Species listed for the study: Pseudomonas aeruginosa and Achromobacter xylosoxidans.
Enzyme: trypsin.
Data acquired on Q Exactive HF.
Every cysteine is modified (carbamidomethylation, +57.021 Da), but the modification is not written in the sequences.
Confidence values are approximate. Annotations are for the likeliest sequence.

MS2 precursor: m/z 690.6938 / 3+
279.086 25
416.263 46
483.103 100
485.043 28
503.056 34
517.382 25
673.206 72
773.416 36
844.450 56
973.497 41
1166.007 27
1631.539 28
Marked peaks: 416.263: y4+ | 773.416: y7+ +ELD | 844.450: y8+ +A | 973.497: y9+ +E
Top candidate: FAPVACAGPLLEAELDALGR
Confidence in the match: 60%
Measured neutral mass: 2069.060 Da